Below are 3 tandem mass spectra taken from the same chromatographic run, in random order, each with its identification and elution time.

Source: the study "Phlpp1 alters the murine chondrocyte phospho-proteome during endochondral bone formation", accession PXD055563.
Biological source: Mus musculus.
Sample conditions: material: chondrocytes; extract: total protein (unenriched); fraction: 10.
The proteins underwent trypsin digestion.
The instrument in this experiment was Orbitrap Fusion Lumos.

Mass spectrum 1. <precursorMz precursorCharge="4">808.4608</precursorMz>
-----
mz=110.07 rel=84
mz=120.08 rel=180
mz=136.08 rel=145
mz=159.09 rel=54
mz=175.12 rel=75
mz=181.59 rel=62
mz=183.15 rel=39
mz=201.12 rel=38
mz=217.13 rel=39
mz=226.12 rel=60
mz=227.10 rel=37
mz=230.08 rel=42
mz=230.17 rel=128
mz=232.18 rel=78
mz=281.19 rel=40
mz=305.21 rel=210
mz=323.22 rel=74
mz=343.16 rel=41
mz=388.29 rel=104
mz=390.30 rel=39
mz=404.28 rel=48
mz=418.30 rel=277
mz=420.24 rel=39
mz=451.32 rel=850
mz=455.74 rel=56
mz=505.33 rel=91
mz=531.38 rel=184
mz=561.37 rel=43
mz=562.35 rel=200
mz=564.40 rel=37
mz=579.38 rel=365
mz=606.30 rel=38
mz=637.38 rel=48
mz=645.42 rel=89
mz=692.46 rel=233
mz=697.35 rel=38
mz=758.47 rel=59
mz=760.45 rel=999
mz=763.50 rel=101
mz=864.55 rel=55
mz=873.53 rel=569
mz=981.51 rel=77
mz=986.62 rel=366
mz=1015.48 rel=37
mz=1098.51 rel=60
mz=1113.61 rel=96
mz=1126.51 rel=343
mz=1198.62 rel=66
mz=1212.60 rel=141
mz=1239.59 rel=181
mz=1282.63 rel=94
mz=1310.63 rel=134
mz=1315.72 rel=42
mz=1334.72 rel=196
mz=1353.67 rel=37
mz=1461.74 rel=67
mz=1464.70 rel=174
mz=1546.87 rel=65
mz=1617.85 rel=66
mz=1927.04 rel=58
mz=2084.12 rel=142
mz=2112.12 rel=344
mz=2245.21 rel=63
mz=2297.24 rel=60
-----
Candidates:
* (+304.21)-LLNDLLPFC(+57.02)RPGPEGQLAATALQK(+304.21) (99%)
Annotated peaks:
-----
mz=110.07 rel=84 ion=unknown
mz=120.08 rel=180 ion=immonium F
mz=136.08 rel=145 ion=unknown
mz=159.09 rel=54 ion=unknown
mz=175.12 rel=75 ion=unknown
mz=181.59 rel=62 ion=unknown
mz=183.15 rel=39 ion=unknown
mz=201.12 rel=38 ion=unknown
mz=217.13 rel=39 ion=unknown
mz=226.12 rel=60 ion=unknown
mz=227.10 rel=37 ion=internal-PE
mz=230.08 rel=42 ion=internal-ND
mz=230.17 rel=128 ion=unknown
mz=232.18 rel=78 ion=unknown
mz=281.19 rel=40 ion=unknown
mz=305.21 rel=210 ion=whole tag
mz=323.22 rel=74 ion=unknown
mz=343.16 rel=41 ion=internal-LND
mz=388.29 rel=104 ion=unknown
mz=390.30 rel=39 ion=a1
mz=404.28 rel=48 ion=unknown
mz=418.30 rel=277 ion=b1
mz=420.24 rel=39 ion=unknown
mz=451.32 rel=850 ion=y1
mz=455.74 rel=56 ion=unknown
mz=505.33 rel=91 ion=unknown
mz=531.38 rel=184 ion=b2
mz=561.37 rel=43 ion=y2-H2O
mz=562.35 rel=200 ion=y2-NH3
mz=564.40 rel=37 ion=unknown
mz=579.38 rel=365 ion=y2
mz=606.30 rel=38 ion=unknown
mz=637.38 rel=48 ion=unknown
mz=645.42 rel=89 ion=b3
mz=692.46 rel=233 ion=y3
mz=697.35 rel=38 ion=unknown
mz=758.47 rel=59 ion=unknown
mz=760.45 rel=999 ion=b4
mz=763.50 rel=101 ion=y4
mz=864.55 rel=55 ion=y5
mz=873.53 rel=569 ion=b5
mz=981.51 rel=77 ion=unknown
mz=986.62 rel=366 ion=b6
mz=1015.48 rel=37 ion=unknown
mz=1098.51 rel=60 ion=unknown
mz=1113.61 rel=96 ion=unknown
mz=1126.51 rel=343 ion=unknown
mz=1198.62 rel=66 ion=unknown
mz=1212.60 rel=141 ion=unknown
mz=1239.59 rel=181 ion=unknown
mz=1282.63 rel=94 ion=unknown
mz=1310.63 rel=134 ion=unknown
mz=1315.72 rel=42 ion=unknown
mz=1334.72 rel=196 ion=unknown
mz=1353.67 rel=37 ion=unknown
mz=1461.74 rel=67 ion=unknown
mz=1464.70 rel=174 ion=unknown
mz=1546.87 rel=65 ion=b10
mz=1617.85 rel=66 ion=unknown
mz=1927.04 rel=58 ion=b14
mz=2084.12 rel=142 ion=a16
mz=2112.12 rel=344 ion=b16
mz=2245.21 rel=63 ion=y18
mz=2297.24 rel=60 ion=unknown
-----
Eluted at 117.6 min

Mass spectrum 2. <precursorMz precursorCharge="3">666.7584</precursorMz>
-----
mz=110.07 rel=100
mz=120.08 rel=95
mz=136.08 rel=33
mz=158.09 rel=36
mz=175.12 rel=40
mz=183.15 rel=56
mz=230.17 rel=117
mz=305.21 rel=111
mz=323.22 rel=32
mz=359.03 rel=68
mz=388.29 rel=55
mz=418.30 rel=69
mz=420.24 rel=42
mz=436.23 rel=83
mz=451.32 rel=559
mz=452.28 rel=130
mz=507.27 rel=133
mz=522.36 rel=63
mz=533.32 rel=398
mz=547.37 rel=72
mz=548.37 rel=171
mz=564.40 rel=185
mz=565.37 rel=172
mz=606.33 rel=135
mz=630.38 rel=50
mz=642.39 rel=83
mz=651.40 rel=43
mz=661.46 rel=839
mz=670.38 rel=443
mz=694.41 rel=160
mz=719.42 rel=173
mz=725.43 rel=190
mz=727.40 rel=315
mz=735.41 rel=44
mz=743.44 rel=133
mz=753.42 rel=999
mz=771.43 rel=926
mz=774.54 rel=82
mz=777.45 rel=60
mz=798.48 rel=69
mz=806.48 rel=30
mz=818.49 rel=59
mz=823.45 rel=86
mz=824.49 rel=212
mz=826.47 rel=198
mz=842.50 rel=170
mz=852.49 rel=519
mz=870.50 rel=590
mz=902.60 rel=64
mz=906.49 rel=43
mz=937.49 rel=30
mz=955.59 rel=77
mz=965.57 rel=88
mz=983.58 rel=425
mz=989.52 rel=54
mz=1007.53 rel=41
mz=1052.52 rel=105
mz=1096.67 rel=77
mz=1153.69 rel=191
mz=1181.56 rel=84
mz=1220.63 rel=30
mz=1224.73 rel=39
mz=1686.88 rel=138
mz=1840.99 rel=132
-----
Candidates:
* (+304.21)-IDHTVLLGALPLK(+304.21) (99%)
Annotated peaks:
-----
mz=110.07 rel=100 ion=immonium H
mz=120.08 rel=95 ion=unknown
mz=136.08 rel=33 ion=unknown
mz=158.09 rel=36 ion=unknown
mz=175.12 rel=40 ion=unknown
mz=183.15 rel=56 ion=unknown
mz=230.17 rel=117 ion=unknown
mz=305.21 rel=111 ion=whole tag
mz=323.22 rel=32 ion=unknown
mz=359.03 rel=68 ion=unknown
mz=388.29 rel=55 ion=unknown
mz=418.30 rel=69 ion=b1
mz=420.24 rel=42 ion=unknown
mz=436.23 rel=83 ion=unknown
mz=451.32 rel=559 ion=y1
mz=452.28 rel=130 ion=unknown
mz=507.27 rel=133 ion=unknown
mz=522.36 rel=63 ion=unknown
mz=533.32 rel=398 ion=b2
mz=547.37 rel=72 ion=unknown
mz=548.37 rel=171 ion=unknown
mz=564.40 rel=185 ion=y2
mz=565.37 rel=172 ion=unknown
mz=606.33 rel=135 ion=unknown
mz=630.38 rel=50 ion=unknown
mz=642.39 rel=83 ion=a3
mz=651.40 rel=43 ion=unknown
mz=661.46 rel=839 ion=y3
mz=670.38 rel=443 ion=b3
mz=694.41 rel=160 ion=unknown
mz=719.42 rel=173 ion=unknown
mz=725.43 rel=190 ion=unknown
mz=727.40 rel=315 ion=unknown
mz=735.41 rel=44 ion=unknown
mz=743.44 rel=133 ion=a4
mz=753.42 rel=999 ion=b4-H2O
mz=771.43 rel=926 ion=b4
mz=774.54 rel=82 ion=y4
mz=777.45 rel=60 ion=unknown
mz=798.48 rel=69 ion=unknown
mz=806.48 rel=30 ion=unknown
mz=818.49 rel=59 ion=unknown
mz=823.45 rel=86 ion=unknown
mz=824.49 rel=212 ion=unknown
mz=826.47 rel=198 ion=unknown
mz=842.50 rel=170 ion=a5
mz=852.49 rel=519 ion=b5-H2O
mz=870.50 rel=590 ion=b5
mz=902.60 rel=64 ion=y6
mz=906.49 rel=43 ion=unknown
mz=937.49 rel=30 ion=unknown
mz=955.59 rel=77 ion=a6
mz=965.57 rel=88 ion=b6-H2O
mz=983.58 rel=425 ion=b6
mz=989.52 rel=54 ion=unknown
mz=1007.53 rel=41 ion=unknown
mz=1052.52 rel=105 ion=unknown
mz=1096.67 rel=77 ion=b7
mz=1153.69 rel=191 ion=b8
mz=1181.56 rel=84 ion=unknown
mz=1220.63 rel=30 ion=unknown
mz=1224.73 rel=39 ion=b9
mz=1686.88 rel=138 ion=unknown
mz=1840.99 rel=132 ion=unknown
-----
Eluted at 105.8 min

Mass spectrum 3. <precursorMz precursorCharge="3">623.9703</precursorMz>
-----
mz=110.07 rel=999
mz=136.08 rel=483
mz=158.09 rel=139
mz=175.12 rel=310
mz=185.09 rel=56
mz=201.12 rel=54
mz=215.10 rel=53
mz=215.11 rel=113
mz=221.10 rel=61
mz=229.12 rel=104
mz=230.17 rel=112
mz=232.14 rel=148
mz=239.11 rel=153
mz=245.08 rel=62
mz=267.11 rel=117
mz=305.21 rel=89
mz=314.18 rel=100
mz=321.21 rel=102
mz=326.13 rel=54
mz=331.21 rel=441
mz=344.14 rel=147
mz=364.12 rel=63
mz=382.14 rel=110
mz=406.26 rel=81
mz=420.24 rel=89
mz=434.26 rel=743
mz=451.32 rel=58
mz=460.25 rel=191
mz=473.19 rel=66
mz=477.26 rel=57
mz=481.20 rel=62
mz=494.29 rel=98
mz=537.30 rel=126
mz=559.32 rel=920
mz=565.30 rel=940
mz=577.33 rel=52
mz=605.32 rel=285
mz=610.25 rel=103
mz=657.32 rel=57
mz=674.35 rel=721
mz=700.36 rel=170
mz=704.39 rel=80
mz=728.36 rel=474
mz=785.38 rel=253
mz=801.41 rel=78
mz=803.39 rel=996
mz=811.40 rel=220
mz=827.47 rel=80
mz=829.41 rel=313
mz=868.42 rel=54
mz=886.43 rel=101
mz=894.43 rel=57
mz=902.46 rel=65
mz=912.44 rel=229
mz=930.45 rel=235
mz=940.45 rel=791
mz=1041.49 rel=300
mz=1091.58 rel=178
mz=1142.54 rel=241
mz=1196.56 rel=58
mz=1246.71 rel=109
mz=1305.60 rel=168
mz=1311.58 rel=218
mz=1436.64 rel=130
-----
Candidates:
* (+304.21)-EMYTTHEDVEVGR (99%)
Annotated peaks:
-----
mz=110.07 rel=999 ion=immonium H
mz=136.08 rel=483 ion=immonium Y
mz=158.09 rel=139 ion=y1-NH3
mz=175.12 rel=310 ion=y1
mz=185.09 rel=56 ion=unknown
mz=201.12 rel=54 ion=internal-VE-CO
mz=215.10 rel=53 ion=internal-DV
mz=215.11 rel=113 ion=y2-NH3
mz=221.10 rel=61 ion=internal-TH-H2O
mz=229.12 rel=104 ion=internal-VE
mz=230.17 rel=112 ion=unknown
mz=232.14 rel=148 ion=y2
mz=239.11 rel=153 ion=internal-TH
mz=245.08 rel=62 ion=internal-ED
mz=267.11 rel=117 ion=internal-HE
mz=305.21 rel=89 ion=whole tag
mz=314.18 rel=100 ion=y3-NH3
mz=321.21 rel=102 ion=unknown
mz=326.13 rel=54 ion=internal-EDV-H2O
mz=331.21 rel=441 ion=y3
mz=344.14 rel=147 ion=internal-EDV
mz=364.12 rel=63 ion=internal-HED-H2O
mz=382.14 rel=110 ion=internal-HED
mz=406.26 rel=81 ion=a1
mz=420.24 rel=89 ion=unknown
mz=434.26 rel=743 ion=b1
mz=451.32 rel=58 ion=unknown
mz=460.25 rel=191 ion=y4
mz=473.19 rel=66 ion=internal-EDVE
mz=477.26 rel=57 ion=unknown
mz=481.20 rel=62 ion=internal-HEDV
mz=494.29 rel=98 ion=unknown
mz=537.30 rel=126 ion=a2
mz=559.32 rel=920 ion=y5
mz=565.30 rel=940 ion=b2
mz=577.33 rel=52 ion=unknown
mz=605.32 rel=285 ion=unknown
mz=610.25 rel=103 ion=unknown
mz=657.32 rel=57 ion=y6-NH3
mz=674.35 rel=721 ion=y6
mz=700.36 rel=170 ion=a3
mz=704.39 rel=80 ion=unknown
mz=728.36 rel=474 ion=b3
mz=785.38 rel=253 ion=y7-H2O
mz=801.41 rel=78 ion=a4
mz=803.39 rel=996 ion=y7
mz=811.40 rel=220 ion=b4-H2O
mz=827.47 rel=80 ion=unknown
mz=829.41 rel=313 ion=b4
mz=868.42 rel=54 ion=unknown
mz=886.43 rel=101 ion=unknown
mz=894.43 rel=57 ion=unknown
mz=902.46 rel=65 ion=a5
mz=912.44 rel=229 ion=b5-H2O
mz=930.45 rel=235 ion=b5
mz=940.45 rel=791 ion=y8
mz=1041.49 rel=300 ion=y9
mz=1091.58 rel=178 ion=unknown
mz=1142.54 rel=241 ion=y10
mz=1196.56 rel=58 ion=b7
mz=1246.71 rel=109 ion=unknown
mz=1305.60 rel=168 ion=y11
mz=1311.58 rel=218 ion=b8
mz=1436.64 rel=130 ion=y12
-----
Eluted at 51.0 min